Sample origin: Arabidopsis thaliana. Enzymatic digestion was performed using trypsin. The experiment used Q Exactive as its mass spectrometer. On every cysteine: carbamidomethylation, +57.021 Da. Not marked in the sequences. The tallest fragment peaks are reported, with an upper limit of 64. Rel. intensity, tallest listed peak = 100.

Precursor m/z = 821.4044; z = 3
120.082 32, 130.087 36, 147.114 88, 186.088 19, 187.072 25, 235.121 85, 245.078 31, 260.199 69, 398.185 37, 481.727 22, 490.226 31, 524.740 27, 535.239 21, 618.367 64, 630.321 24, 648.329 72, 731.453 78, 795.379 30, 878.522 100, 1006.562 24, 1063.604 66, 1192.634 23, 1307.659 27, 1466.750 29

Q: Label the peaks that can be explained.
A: y1 +K 147.114; y2 +I 260.199; y5 +NML 618.367; y6 +L 731.453; y7 +F 878.522; y9 +GQ 1063.604; y10 +E 1192.634; y11 +D 1307.659; b2 +HP 235.121; b4 +WN 535.239; b5 +I 648.329; b6²⁺ +M[Oxidation] 398.185; y1-NH3 130.087; b5-H2O 630.321; b8-H2O²⁺ 490.226; internal-GQ 186.088; internal-AD 187.072; internal-DE 245.078; imm(F) 120.082

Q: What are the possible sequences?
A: HPWNIM[Oxidation]TTSADEGQFLNMLIK (confident)